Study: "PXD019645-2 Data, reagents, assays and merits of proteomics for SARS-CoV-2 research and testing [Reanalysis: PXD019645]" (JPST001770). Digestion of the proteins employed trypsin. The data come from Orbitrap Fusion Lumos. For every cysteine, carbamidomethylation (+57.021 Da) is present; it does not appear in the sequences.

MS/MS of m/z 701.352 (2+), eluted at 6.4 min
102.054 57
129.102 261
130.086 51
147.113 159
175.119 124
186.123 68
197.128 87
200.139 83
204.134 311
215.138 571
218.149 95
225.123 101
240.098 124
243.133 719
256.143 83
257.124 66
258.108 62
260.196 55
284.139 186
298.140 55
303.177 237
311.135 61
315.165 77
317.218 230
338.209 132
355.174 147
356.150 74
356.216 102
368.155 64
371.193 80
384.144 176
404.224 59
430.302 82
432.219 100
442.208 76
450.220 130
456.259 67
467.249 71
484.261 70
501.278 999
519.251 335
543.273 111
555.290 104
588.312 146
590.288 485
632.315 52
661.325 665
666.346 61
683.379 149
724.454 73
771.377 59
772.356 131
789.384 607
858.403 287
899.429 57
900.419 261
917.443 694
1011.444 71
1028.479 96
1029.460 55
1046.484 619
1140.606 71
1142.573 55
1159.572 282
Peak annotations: 175.119 (y1) | 303.177 (y2) | 432.219 (y3) | 519.251 (y4) | 590.288 (y5) | 661.325 (y6) | 789.384 (y7) | 917.443 (y8) | 1046.484 (y9) | 1159.572 (y10) | 243.133 (b2) | 356.216 (b3) | 771.377 (y7-H2O) | 772.356 (y7-NH3) | 899.429 (y8-H2O) | 900.419 (y8-NH3) | 450.220 (y8-H2O 2+) | 1028.479 (y9-H2O) | 1029.460 (y9-NH3) | 225.123 (b2-H2O) | 338.209 (b3-H2O) | 467.249 (b4-H2O) | 102.054 (a1) | 215.138 (a2) | 240.098 (int. EQ-H2O) | 257.124 (int. QQ) | 258.108 (int. EQ) | 371.193 (int. LEQ)
Best hit: ELLEQQAASEQR
Reliability: very high
Competing matches: -
Modified residues: none; Chemical formula: C57H96N18O23; Share of listed intensity explained: 59%; Cleavages seen: 10 of 11; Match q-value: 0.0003; Precursor neutral mass: 1400.689 Da; Stretches of unproven order: E1-L2